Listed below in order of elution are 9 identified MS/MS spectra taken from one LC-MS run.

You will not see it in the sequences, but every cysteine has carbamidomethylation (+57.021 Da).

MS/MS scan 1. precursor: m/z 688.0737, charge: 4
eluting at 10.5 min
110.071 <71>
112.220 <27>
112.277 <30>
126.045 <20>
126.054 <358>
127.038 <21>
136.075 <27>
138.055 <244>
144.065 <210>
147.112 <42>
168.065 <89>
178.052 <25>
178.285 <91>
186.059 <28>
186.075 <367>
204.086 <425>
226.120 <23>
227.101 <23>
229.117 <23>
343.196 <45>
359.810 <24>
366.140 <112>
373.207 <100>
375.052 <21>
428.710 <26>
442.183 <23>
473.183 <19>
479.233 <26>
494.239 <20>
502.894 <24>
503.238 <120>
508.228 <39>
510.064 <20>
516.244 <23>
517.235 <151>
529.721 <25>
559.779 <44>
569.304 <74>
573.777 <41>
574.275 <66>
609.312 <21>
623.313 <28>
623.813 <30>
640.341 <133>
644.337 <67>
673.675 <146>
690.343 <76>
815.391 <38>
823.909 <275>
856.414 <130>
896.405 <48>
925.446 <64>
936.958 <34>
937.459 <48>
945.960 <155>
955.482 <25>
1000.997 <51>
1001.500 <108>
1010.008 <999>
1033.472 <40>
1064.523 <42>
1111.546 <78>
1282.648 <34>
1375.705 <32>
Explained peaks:
- y1 +K, 147.112
- y3 +PE, 373.207
- y5 +RD, 644.337
- y7 +PD, 856.414
- y7++, 428.710
- y8 +V, 955.482
- y12++, 690.343
- b5, 569.304
- b6 +A, 640.341
- b15++, 823.909
- b17++ +PE, 936.958
- b6-NH3, 623.313
- b15-NH3++, 815.391
- HexNAc fragment oxonium, 138.055
- HexNAc fragment oxonium, 144.065
- HexNAc-2H2O oxonium, 168.065
- HexNAc-H2O oxonium, 186.075
- HexNAc oxonium, 204.086
- HexHexNAc oxonium, 366.140
- Y0+++, 673.675
- Y0++, 1010.008
- Y1++, 1111.546
- PE internal, 227.101
- EV internal, 229.117
- b17++ isotope, 937.459
Leading candidate: RVPSEAPPTEVPDRDPEK with O-linked sugar of composition HexNAc2Hex2 (+730.264 Da) (unlocalised)
Conf.: 90%

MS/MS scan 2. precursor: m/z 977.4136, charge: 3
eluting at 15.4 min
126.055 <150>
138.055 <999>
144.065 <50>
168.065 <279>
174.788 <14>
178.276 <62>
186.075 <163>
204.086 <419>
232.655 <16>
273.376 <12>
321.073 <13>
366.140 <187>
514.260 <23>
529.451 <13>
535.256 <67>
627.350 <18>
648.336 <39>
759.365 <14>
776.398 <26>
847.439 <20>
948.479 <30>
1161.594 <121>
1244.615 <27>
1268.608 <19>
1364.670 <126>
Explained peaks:
- y4, 535.256
- y5 +I, 648.336
- y6 +Q, 776.398
- y7 +A, 847.439
- y8 +T, 948.479
- b5, 514.260
- b6 +I, 627.350
- y6-NH3, 759.365
- HexNAc fragment oxonium, 138.055
- HexNAc fragment oxonium, 144.065
- HexNAc-2H2O oxonium, 168.065
- HexNAc-H2O oxonium, 186.075
- HexNAc oxonium, 204.086
- HexHexNAc oxonium, 366.140
- Y0, 1161.594
- Y1, 1364.670
Leading candidate: NVTAQICIDK with an N-glycan of about 1769 Da, composition not settled
Conf.: 90%

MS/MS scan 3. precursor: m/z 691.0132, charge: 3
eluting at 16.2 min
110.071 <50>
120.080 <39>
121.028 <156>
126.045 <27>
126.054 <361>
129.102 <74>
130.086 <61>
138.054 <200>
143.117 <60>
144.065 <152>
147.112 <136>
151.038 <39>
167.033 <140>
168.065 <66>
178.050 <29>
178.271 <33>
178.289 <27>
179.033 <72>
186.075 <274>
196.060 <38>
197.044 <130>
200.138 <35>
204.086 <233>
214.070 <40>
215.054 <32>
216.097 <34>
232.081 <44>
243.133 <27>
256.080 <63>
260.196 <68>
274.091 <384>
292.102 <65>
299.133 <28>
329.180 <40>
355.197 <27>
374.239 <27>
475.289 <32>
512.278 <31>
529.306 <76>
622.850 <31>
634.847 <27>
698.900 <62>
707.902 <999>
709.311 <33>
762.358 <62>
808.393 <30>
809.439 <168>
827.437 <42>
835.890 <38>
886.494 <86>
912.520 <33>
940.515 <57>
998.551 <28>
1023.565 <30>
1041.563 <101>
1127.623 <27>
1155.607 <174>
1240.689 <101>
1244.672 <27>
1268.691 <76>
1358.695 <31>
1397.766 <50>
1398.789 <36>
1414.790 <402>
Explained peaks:
- y1 +K, 147.112
- y2 +I, 260.196
- y3 +N, 374.239
- y4 +T, 475.289
- y9, 886.494
- y12++ +TTR, 622.850
- b5, 529.306
- b9, 827.437
- b10 +L, 940.515
- b11 +T, 1041.563
- b12 +N, 1155.607
- b13 +I, 1268.691
- b13++, 634.847
- y1-H2O, 129.102
- y1-NH3, 130.086
- b4-H2O, 355.197
- b5-NH3, 512.278
- a2, 143.117
- a10, 912.520
- a13, 1240.689
- HexNAc fragment oxonium, 138.054
- HexNAc fragment oxonium, 144.065
- HexNAc-2H2O oxonium, 168.065
- HexNAc-H2O oxonium, 186.075
- HexNAc oxonium, 204.086
- NeuAc-H2O oxonium, 274.091
- NeuAc oxonium, 292.102
- Y0++, 707.902
- Y0, 1414.790
- TN internal, 216.097
- PGSG internal, 299.133
- LTN internal, 329.180
Leading candidate: GLTTRPGSGLTNIK, carrying O-linked sugar of composition HexNAc1Hex1NeuAc1 (+656.228 Da) at an undetermined site
Conf.: 90%

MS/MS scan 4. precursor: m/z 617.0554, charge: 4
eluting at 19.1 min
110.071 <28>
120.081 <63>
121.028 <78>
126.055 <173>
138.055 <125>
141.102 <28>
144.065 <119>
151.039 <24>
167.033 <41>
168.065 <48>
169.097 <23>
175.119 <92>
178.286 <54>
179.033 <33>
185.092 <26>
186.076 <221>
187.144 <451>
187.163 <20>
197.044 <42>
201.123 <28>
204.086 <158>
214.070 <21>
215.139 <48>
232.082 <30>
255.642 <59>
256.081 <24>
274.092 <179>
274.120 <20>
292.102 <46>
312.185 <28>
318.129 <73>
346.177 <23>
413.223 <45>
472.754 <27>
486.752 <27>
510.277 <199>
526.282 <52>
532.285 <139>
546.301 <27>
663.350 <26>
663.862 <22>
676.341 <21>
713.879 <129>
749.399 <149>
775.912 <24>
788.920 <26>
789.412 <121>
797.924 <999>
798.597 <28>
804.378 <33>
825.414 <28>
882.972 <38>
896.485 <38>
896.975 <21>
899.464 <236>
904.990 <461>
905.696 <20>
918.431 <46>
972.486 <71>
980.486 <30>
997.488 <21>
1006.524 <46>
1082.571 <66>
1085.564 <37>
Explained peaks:
- y1 +R, 175.119
- y3 +TH, 413.223
- y4 +P, 510.277
- y4++, 255.642
- y5++ +L, 312.185
- y10, 1082.571
- y12++ +SR, 663.350
- y13++ +T, 713.879
- y15++ +PA, 797.924
- y15+++, 532.285
- b2 +TL, 215.139
- b15++, 749.399
- y15-H2O++, 788.920
- y15-NH3++, 789.412
- a2, 187.144
- HexNAc fragment oxonium, 138.055
- HexNAc fragment oxonium, 144.065
- HexNAc-2H2O oxonium, 168.065
- HexNAc-H2O oxonium, 186.076
- HexNAc oxonium, 204.086
- NeuAc-H2O oxonium, 274.092
- NeuAc oxonium, 292.102
- Y0++, 904.990
- Y1++, 1006.524
- PA-CO internal, 141.102
- PA internal, 169.097
- PS internal, 185.092
- immonium H, 110.071
- immonium F, 120.081
Leading candidate: TLPATSRPSAGFLPTHR and O-linked sugar of composition HexNAc1Hex1NeuAc1 (+656.228 Da), position not fixed by the fragments
Conf.: 90%

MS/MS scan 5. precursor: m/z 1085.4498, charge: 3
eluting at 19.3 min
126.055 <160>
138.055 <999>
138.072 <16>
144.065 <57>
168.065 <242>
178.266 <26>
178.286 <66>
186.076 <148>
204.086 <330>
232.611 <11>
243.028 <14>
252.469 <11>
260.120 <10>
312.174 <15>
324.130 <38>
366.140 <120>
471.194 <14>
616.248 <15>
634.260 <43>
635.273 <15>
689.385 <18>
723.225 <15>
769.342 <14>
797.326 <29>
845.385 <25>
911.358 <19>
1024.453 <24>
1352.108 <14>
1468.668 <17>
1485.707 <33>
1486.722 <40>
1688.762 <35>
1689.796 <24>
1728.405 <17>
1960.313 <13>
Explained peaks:
- y6, 689.385
- b3 +EGH, 324.130
- b4 +F, 471.194
- b5 +Y, 634.260
- b6 +Y, 797.326
- b7 +N, 911.358
- b8 +I, 1024.453
- b5-H2O, 616.248
- HexNAc fragment oxonium, 138.055
- HexNAc fragment oxonium, 144.065
- HexNAc-2H2O oxonium, 168.065
- HexNAc-H2O oxonium, 186.076
- HexNAc oxonium, 204.086
- HexHexNAc oxonium, 366.140
- Y0, 1485.707
- Y1, 1688.762
- Y0 isotope, 1486.722
Leading candidate: EGHFYYNISEVK, glycosylated (about 1769 Da of glycan, composition uncertain)
Conf.: 90%

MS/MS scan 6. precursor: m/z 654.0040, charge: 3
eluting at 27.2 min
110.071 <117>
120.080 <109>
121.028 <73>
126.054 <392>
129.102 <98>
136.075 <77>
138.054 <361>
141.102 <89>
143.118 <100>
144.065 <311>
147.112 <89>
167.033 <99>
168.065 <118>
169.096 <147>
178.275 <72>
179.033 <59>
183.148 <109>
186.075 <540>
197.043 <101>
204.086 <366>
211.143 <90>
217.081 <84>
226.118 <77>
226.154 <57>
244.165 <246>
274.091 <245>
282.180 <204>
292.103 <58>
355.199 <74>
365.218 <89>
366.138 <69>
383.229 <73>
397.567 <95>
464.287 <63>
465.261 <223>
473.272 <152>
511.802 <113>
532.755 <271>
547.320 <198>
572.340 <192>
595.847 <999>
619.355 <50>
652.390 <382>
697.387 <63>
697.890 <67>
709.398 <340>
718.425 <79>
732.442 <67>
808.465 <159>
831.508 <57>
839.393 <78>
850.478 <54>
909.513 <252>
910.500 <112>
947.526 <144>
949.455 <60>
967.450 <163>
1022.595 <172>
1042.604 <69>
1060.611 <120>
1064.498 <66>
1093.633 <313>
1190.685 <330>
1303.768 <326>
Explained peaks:
- y1 +K, 147.112
- y2 +P, 244.165
- y4 +TQ, 473.272
- y5 +V, 572.340
- y6 +H, 709.398
- y6++, 355.199
- y7 +V, 808.465
- y8 +T, 909.513
- y9 +L, 1022.595
- y9++, 511.802
- y10 +A, 1093.633
- y10++, 547.320
- y10+++, 365.218
- y11 +P, 1190.685
- y11++, 595.847
- y11+++, 397.567
- b2 +LP, 211.143
- b3 +A, 282.180
- b7, 732.442
- b8 +V, 831.508
- b10 +TQ, 1060.611
- y1-H2O, 129.102
- y2-H2O, 226.154
- b10-H2O, 1042.604
- a2, 183.148
- HexNAc fragment oxonium, 138.054
- HexNAc fragment oxonium, 144.065
- HexNAc-2H2O oxonium, 168.065
- HexNAc-H2O oxonium, 186.075
- HexNAc oxonium, 204.086
- NeuAc-H2O oxonium, 274.091
- NeuAc oxonium, 292.103
- HexHexNAc oxonium, 366.138
- Y0++, 652.390
- Y0, 1303.768
- PA-CO internal, 141.102
- PA internal, 169.096
- QP internal, 226.118
- PALT internal, 383.229
- PALTVH internal, 619.355
- immonium H, 110.071
Leading candidate: LPALTVHVTQPK, carrying O-linked sugar of composition HexNAc1Hex1NeuAc1 (+656.228 Da) at an undetermined site
Conf.: 90%

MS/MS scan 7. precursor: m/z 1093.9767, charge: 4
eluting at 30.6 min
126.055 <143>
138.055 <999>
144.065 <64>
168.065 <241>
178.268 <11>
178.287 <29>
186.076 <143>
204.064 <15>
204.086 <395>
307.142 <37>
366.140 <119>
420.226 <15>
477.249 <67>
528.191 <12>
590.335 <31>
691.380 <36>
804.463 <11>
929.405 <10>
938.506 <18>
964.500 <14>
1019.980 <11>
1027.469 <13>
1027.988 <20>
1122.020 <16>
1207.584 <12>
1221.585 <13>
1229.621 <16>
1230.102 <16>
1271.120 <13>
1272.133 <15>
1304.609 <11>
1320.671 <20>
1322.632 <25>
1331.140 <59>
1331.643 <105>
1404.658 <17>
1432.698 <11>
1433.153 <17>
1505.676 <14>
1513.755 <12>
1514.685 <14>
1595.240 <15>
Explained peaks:
- y2 +CK, 307.142
- y3 +L, 420.226
- y4 +G, 477.249
- y5 +L, 590.335
- y6 +T, 691.380
- y7 +L, 804.463
- y8 +C, 964.500
- y10 +NE, 1207.584
- y11 +I, 1320.671
- b17++, 1019.980
- HexNAc fragment oxonium, 138.055
- HexNAc fragment oxonium, 144.065
- HexNAc-2H2O oxonium, 168.065
- HexNAc-H2O oxonium, 186.076
- HexNAc oxonium, 204.086
- HexHexNAc oxonium, 366.140
- Hex2HexNAc oxonium, 528.191
- Y0++, 1229.621
- Y1++, 1331.140
- Y2++, 1432.698
- Y1++ isotope, 1331.643
Leading candidate: RLNLTHCQDINECLTLGLCK with an N-glycan of about 1915 Da, composition not settled
Conf.: 90%

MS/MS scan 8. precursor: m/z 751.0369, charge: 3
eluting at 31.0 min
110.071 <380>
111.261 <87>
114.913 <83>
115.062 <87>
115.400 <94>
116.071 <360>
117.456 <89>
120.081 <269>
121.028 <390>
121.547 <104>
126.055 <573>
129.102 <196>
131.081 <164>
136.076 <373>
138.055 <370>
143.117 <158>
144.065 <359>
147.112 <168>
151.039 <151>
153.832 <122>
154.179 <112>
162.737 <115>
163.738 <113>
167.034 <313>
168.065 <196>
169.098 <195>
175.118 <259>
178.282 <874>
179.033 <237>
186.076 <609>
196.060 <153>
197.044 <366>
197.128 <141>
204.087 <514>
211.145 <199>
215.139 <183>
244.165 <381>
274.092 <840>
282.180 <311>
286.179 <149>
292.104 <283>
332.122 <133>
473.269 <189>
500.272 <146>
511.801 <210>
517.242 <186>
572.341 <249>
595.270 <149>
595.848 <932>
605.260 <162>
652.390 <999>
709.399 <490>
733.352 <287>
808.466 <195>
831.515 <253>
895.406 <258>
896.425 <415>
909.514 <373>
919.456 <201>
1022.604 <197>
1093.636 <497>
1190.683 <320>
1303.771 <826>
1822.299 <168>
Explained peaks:
- y1 +K, 147.112
- y2 +P, 244.165
- y4 +TQ, 473.269
- y5 +V, 572.341
- y6 +H, 709.399
- y7 +V, 808.466
- y8 +T, 909.514
- y9 +L, 1022.604
- y9++, 511.801
- y10 +A, 1093.636
- y11 +P, 1190.683
- y11++, 595.848
- b2 +LP, 211.145
- b3 +A, 282.180
- b8, 831.515
- y1-H2O, 129.102
- HexNAc fragment oxonium, 138.055
- HexNAc fragment oxonium, 144.065
- HexNAc-2H2O oxonium, 168.065
- HexNAc-H2O oxonium, 186.076
- HexNAc oxonium, 204.087
- NeuAc-H2O oxonium, 274.092
- NeuAc oxonium, 292.104
- Y0++, 652.390
- Y0, 1303.771
- PA internal, 169.098
- LT-H2O internal, 197.128
- LT internal, 215.139
- ALT internal, 286.179
- immonium H, 110.071
Leading candidate: LPALTVHVTQPK with O-linked sugar of composition HexNAc1Hex1NeuAc2 (+947.323 Da) (unlocalised)
Conf.: 90%

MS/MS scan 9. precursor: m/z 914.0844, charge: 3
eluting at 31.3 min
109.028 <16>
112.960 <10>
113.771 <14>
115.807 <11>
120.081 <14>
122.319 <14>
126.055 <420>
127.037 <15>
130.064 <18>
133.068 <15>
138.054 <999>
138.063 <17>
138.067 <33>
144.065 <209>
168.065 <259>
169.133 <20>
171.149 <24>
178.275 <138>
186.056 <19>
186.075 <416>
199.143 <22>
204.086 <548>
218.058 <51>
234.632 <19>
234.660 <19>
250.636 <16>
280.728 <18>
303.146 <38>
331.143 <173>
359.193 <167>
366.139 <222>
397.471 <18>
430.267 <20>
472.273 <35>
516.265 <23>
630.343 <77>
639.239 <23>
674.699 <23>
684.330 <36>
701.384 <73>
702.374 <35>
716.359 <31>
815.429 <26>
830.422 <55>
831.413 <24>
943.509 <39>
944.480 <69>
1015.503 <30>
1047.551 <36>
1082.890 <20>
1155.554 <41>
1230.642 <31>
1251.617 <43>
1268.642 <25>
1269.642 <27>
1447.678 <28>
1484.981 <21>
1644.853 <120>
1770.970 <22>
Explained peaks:
- y3 +PDK, 359.193
- y4 +I, 472.273
- y6 +GT, 630.343
- y7 +A, 701.384
- y8 +E, 830.422
- y9 +L, 943.509
- y11 +TW, 1230.642
- b2 +VV, 199.143
- b5 +TDT, 516.265
- b7 +WL, 815.429
- b8 +E, 944.480
- b9 +A, 1015.503
- b6-H2O, 684.330
- b11-H2O, 1155.554
- b12-H2O, 1268.642
- a2, 171.149
- HexNAc fragment oxonium, 138.054
- HexNAc fragment oxonium, 144.065
- HexNAc-2H2O oxonium, 168.065
- HexNAc-H2O oxonium, 186.075
- HexNAc oxonium, 204.086
- HexHexNAc oxonium, 366.139
- Y0, 1644.853
- b12-H2O isotope, 1269.642
Leading candidate: VVTDTWLEAGTIPDK + O-linked sugar of composition HexNAc3Hex3 (+1095.397 Da) (site open)
Conf.: 90%

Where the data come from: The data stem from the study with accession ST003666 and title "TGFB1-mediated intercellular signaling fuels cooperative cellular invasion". Sample organism: Homo sapiens. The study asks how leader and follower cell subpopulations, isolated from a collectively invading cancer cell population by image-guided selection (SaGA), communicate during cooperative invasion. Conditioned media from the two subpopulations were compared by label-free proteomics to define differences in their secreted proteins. Conditioned media from leader and follower cultures; label-free LC-MS/MS proteomics on Orbitrap Fusion Lumos, searched against human UniProtKB/Swiss-Prot. Recorded for this sample: material: conditioned medium; strain: follower subpopulation. The enzyme used for digestion was trypsin. Note that the data were acquired on Thermo Orbitrap Fusion Lumos Tribrid with HCD fragmentation.